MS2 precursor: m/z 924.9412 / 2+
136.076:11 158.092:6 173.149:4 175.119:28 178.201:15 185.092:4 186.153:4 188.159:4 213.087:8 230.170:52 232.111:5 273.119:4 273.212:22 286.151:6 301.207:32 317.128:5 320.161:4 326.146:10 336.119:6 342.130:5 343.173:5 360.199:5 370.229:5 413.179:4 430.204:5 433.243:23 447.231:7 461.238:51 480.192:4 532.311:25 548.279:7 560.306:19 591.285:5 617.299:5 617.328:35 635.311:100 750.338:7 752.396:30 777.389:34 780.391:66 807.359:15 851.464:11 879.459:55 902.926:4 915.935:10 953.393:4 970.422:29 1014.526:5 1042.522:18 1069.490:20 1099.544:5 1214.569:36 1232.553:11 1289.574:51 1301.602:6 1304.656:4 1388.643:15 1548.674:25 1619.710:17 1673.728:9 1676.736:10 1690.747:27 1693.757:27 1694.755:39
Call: (+229.16)-AC(+57.02)VGYVYGDSTSGQR (99%)
Mods: a TMT 6/10/11-plex tag on the N-terminus and carbamidomethylation on C2 | Molecular formula: C75[13C]4H122N21[15N]O27S | Monoisotopic mass: 1847.8675 Da | Share of listed intensity explained: 78% | From protein: Sterol carrier protein 2 (Scp2, P32020) | Termini: one end was not made by the enzyme | Order not shown by the fragments: G13-Q14
Labelled peaks: 635.311 (y(6)), 780.391 (b(5)), 879.459 (b(6)), 230.170 (intact tag), 461.238 (b(2)), 1289.574 (y(12)), 1214.569 (b(9)), 617.328 (b(4)), 301.207 (b(1)), 752.396 (a(5)), 970.422 (y(9)), 175.119 (y(1)), 1548.674 (y(14)), 532.311 (a(3)), 433.243 (a(2)), 273.212 (a(1)), 1069.490 (y(10)), 560.306 (b(3)), 1042.522 (b(7)), 1388.643 (y(13)), 807.359 (y(8)), 851.464 (a(6)), 136.076 (imm(Y)), 1232.553 (y(11)), 915.935 (p-H2O²⁺), 447.231 (y(4)), 548.279 (y(5)), 750.338 (y(7)), 1301.602 (b(10)), 158.092 (y(1)-NH3), 336.119 (internal YGD), 286.151 (y(2)-NH3), 317.128 (internal C(+57.02)VG), 1099.544 (b(8)), 360.199 (y(3)), 430.204 (y(4)-NH3), 343.173 (y(3)-NH3), 617.299 (y(6)-H2O), 1014.526 (a(7)), 320.161 (internal VGY), 480.192 (internal C(+57.02)VGY), 953.393 (y(9)-NH3), 273.119 (internal SGQ)

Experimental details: Species of origin: Mus musculus. Conditions of this sample: run type: fraction series; material: liver; genotype: Hlcs floxed; time: 24 h fasted; tmt mix: eGFP-injected control and iCre-injected Hlcs liver knockout; fraction: 15. Proteolysis: trypsin. The mass spectrometer used was Orbitrap Fusion Lumos, with HCD as the fragmentation method.